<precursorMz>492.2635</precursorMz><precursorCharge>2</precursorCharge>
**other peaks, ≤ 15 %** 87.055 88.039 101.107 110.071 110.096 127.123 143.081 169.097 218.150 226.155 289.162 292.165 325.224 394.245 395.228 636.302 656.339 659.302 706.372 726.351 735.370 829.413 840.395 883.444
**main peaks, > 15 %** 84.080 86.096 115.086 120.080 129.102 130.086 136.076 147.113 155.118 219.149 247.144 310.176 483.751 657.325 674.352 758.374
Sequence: (+26)-KAVSFDYK (90%)
Theoretical neutral mass: 982.5124 Da
Precursor error: +0.1 ppm
Residues the ladder does not order: S4-D6
Annotated peaks: 84.080 = imm. K-NH3, 88.039 = imm. D, 101.107 = imm. K, 120.080 = imm. F, 127.123 = a1, 129.102 = y1-H2O, 130.086 = y1-NH3, 136.076 = imm. Y, 147.113 = y1, 155.118 = b1, 226.155 = b2, 292.165 = y2-H2O, 310.176 = y2, 325.224 = b3, 394.245 = b4-H2O, 395.228 = b4-NH3, 483.751 = p-NH3++, 656.339 = b6-H2O, 657.325 = b6-NH3, 659.302 = y5, 674.352 = b6, 758.374 = y6, 829.413 = y7

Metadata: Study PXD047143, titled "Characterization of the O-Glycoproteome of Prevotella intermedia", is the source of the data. The sample is from Prevotella intermedia ATCC 25611 = DSM 20706. Experimental condition: strain: ATCC 25611. Proteolysis was carried out with trypsin. MS/MS acquired on Orbitrap Fusion Lumos.